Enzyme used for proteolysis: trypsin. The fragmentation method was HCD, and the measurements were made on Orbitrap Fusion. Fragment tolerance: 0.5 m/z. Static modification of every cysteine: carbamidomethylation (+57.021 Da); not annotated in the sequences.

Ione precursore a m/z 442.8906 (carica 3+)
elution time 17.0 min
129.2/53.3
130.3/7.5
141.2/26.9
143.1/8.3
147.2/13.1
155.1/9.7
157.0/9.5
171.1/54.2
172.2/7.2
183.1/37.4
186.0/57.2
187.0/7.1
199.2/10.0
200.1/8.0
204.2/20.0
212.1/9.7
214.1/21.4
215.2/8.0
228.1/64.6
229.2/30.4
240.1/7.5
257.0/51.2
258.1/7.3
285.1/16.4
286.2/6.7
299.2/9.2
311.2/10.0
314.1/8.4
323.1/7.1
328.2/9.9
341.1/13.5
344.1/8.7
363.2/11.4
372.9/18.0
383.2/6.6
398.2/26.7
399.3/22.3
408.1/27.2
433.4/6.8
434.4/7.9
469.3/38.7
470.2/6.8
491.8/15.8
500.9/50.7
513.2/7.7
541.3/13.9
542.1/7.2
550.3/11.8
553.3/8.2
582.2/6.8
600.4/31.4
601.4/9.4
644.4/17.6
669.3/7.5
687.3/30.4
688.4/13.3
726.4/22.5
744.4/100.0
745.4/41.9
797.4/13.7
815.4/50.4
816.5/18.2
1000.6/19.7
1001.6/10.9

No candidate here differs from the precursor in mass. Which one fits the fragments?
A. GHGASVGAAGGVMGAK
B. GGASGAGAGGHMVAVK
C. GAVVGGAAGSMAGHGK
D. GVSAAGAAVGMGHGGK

Best fit: C
Looking at matched b and y ions, we get 3 for A, 4 for B, 19 for C and 7 for D.

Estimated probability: 0.99
What each peak is:
ion	m/z
y8	744.4
b3	228.1
y3^2	171.1
b2	129.2
y12^2	500.9
y9	815.4
y8 M+1	745.4
y5	469.3
y6	600.4
y7	687.3
y4	398.2
y8-18	726.4
y2	204.2
y12	1000.6
y9 M+1	816.5
y8^2	372.9
y12-18^2	491.8
y9-18	797.4
y3	341.1
y7 M+1	688.4
y1	147.2
y13^2	550.3
y12 M+1	1001.6
y6 M+1	601.4
b14-18^2	553.3
y7-18	669.3
y5 M+1	470.2